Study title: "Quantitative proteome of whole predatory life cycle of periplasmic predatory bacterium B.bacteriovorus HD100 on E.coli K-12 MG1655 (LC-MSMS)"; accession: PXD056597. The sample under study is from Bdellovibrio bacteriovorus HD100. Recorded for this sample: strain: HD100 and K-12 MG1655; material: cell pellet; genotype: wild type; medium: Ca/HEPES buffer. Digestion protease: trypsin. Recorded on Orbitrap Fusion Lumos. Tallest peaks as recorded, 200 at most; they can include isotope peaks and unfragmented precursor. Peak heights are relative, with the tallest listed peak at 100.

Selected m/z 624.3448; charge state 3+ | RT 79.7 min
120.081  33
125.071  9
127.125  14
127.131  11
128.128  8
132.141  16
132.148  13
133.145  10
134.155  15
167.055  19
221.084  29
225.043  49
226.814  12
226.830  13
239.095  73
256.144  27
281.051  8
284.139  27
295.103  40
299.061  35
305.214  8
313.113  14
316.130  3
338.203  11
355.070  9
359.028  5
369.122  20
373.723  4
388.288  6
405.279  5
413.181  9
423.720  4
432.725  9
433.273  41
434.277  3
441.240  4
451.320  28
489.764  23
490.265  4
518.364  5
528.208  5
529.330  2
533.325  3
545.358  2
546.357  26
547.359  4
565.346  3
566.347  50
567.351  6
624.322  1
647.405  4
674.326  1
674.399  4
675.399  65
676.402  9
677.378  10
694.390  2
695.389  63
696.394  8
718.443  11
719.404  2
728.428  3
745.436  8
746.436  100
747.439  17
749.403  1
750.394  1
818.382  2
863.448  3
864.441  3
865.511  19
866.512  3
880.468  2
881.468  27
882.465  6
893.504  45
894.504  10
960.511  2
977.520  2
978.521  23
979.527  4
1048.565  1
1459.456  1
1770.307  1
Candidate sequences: {"[TMTpro]-QIEAFPWEDK[TMTpro]": "99%"}
Formula: C75[13C]14H133N15[15N]4O24; Calculated monoisotopic mass: 1870.0122 Da; Precursor mass error: +0.2 ppm; Share of listed intensity explained: 67%; Bond coverage: 9 of 9
Marked peaks:
m/z 120.081: imm(F)
m/z 127.125: reporter ion
m/z 127.131: reporter ion
m/z 128.128: reporter ion
m/z 132.141: reporter ion
m/z 132.148: reporter ion
m/z 133.145: reporter ion
m/z 134.155: reporter ion
m/z 256.144: internal PW-CO
m/z 284.139: internal PW
m/z 305.214: whole tag
m/z 316.130: internal WE
m/z 405.279: a1
m/z 413.181: internal PWE
m/z 432.725: y4-NH3++
m/z 433.273: b1
m/z 434.277: b1 13C
m/z 441.240: y4++
m/z 451.320: y1
m/z 489.764: y5++
m/z 490.265: y5++ 13C
m/z 518.364: a2
m/z 528.208: internal PWED
m/z 529.330: b2-NH3
m/z 546.357: b2
m/z 547.359: b2 13C
m/z 566.347: y2
m/z 567.351: y2 13C
m/z 647.405: a3
m/z 675.399: b3
m/z 676.402: b3 13C
m/z 677.378: y3-H2O
m/z 695.389: y3
m/z 696.394: y3 13C
m/z 718.443: a4
m/z 728.428: b4-H2O
m/z 746.436: b4
m/z 747.439: b4 13C
m/z 864.441: y4-NH3
m/z 865.511: a5
m/z 866.512: a5 13C
m/z 881.468: y4
m/z 882.465: y4 13C
m/z 893.504: b5
m/z 894.504: b5 13C
m/z 960.511: y5-H2O
m/z 978.521: y5
m/z 979.527: y5 13C